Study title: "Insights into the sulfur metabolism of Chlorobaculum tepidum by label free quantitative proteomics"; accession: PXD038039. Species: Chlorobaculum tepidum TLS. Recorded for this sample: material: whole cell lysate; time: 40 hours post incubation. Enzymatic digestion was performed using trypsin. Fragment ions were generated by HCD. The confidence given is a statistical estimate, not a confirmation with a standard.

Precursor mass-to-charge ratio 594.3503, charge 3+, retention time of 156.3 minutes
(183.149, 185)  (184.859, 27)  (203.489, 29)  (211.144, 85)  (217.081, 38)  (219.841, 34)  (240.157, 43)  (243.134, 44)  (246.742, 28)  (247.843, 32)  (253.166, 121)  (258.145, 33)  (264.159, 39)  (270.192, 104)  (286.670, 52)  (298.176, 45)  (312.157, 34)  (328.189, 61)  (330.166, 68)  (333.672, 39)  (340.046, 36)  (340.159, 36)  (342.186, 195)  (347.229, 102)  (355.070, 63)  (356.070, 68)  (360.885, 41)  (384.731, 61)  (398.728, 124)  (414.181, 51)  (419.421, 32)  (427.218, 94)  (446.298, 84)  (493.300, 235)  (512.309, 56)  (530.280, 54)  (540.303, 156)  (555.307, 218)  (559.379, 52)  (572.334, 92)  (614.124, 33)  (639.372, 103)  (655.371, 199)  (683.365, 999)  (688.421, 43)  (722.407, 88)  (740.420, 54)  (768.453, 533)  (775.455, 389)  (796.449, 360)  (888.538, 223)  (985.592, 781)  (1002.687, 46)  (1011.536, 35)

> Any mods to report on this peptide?
None to report.

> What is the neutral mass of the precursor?
1780.029 Da, calculated as (m/z − 1.00728) × 3.

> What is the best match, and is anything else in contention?
* LRPGMQIPLSELVTVK (99%)

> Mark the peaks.
- int(IP-CO), 183.15
- int(IP), 211.14
- int(SE), 217.08
- int(EL), 243.13
- b(2)-NH3+, 253.17
- b(2)+, 270.19
- int(PLS), 298.18
- int(LSE-H2O), 312.16
- int(LSE), 330.17
- b(6)-NH3++, 333.67
- b(6)++, 342.19
- y(3)+, 347.23
- b(7)++, 398.73
- int(PGMQ), 414.18
- int(PLSE), 427.22
- y(4)+, 446.30
- y(9)++, 493.30
- int(PLSEL), 540.30
- b(5)+, 555.31
- y(5)+, 559.38
- int(PLSELV), 639.37
- a(6)+, 655.37
- b(6)+, 683.37
- y(6)+, 688.42
- a(7)+, 768.45
- y(7)+, 775.46
- b(7)+, 796.45
- y(8)+, 888.54
- y(9)+, 985.59

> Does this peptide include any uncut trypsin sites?
No, none.

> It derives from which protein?
AcrB/AcrD/AcrF family protein (CT2047, Q8KAV4), residues 813 to 828.

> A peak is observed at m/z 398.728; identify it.
The ion b(7)++ gives the peak at m/z 398.728; it corresponds to the first 7 residues (LRPGMQI), charge 2+.

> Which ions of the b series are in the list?
b2, b5, b6 and b7.